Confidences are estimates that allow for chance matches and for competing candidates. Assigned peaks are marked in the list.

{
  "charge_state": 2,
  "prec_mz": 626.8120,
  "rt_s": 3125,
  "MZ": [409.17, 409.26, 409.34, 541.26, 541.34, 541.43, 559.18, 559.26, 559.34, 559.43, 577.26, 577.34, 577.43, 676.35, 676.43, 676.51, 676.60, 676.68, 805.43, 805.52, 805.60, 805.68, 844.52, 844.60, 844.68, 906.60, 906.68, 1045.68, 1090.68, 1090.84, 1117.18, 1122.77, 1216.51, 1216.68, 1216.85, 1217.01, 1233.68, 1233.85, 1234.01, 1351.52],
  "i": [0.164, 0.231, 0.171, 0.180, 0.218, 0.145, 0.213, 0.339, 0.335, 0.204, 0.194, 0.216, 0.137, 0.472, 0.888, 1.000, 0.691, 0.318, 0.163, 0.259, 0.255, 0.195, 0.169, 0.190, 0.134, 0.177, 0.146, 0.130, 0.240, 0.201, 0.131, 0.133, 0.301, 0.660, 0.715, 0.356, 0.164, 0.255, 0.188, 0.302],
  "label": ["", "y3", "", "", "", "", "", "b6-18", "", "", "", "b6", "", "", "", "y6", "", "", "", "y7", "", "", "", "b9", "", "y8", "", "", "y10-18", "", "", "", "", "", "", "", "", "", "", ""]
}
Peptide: SGTTTEPGISFR (prob. 90%)
Modified residues: none | Molecular formula: C53H85N15O20 | Calculated monoisotopic mass: 1251.6095 Da | Precursor error: -0.1 ppm | Share of listed intensity explained: 23% | Bonds covered: 4 of 11 | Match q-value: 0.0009 | Protein: Glucose-6-phosphate isomerase (pgi, Q6MTA3) | Observed mass: 1251.609 Da

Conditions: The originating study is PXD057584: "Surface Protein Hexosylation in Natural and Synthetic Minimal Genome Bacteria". Organisms in this study: Mycoplasmoides genitalium G37 and Mycoplasma mycoides subsp. capri str. GM12. Experimental condition: strain: JCVI-Syn3A; material: membrane-enriched cell fraction; genotype: synthetic minimal genome; medium: SP4 medium with 3 mg/mL maltose; time: stationary phase; extract: trypsin/Lys-C digest, C18 cleanup. enzyme=trypsin. Measurements were performed with LTQ Orbitrap Velos Pro as the instrument. Fragments were measured at unit resolution, so match them within 0.5 m/z.